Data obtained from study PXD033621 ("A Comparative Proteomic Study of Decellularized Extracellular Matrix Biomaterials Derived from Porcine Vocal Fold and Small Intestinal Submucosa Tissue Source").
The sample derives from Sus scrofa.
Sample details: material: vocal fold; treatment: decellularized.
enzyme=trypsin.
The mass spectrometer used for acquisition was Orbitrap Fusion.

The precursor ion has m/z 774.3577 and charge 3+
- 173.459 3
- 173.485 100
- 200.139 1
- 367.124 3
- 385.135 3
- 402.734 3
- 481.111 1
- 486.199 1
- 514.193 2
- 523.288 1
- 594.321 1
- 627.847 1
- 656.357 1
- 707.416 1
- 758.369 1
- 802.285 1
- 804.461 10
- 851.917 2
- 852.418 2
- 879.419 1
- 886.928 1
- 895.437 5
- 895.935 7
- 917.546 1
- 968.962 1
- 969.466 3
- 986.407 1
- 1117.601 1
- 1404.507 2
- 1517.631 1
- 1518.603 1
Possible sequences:
- (-17.03)-QGDTFSC(+58.01)MVGHEALPLAFTQK (99%)
Formula: C102H153N25O33S2 | Precursor error: +0.4 ppm | Explained intensity: 31% | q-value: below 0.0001 | Precursor neutral mass: 2320.051 Da | Order not shown by the fragments: Q1-T4, C7-V9, H11-A13, F18-K21
Fragment assignments: b4-H2O = 367.124 | b4 = 385.135 | y7^2+ = 402.734 | b5-H2O = 514.193 | y4 = 523.288 | y5 = 594.321 | y11^2+ = 627.847 | y12^2+ = 656.357 | y6 = 707.416 | y7 = 804.461 | y15^2+ = 851.917 | y15^2+ iso1 = 852.418 | y16-NH3^2+ = 886.928 | y16^2+ = 895.437 | y16^2+ iso1 = 895.935 | y8 = 917.546 | y17^2+ = 968.962 | y17^2+ iso1 = 969.466 | b13 = 1404.507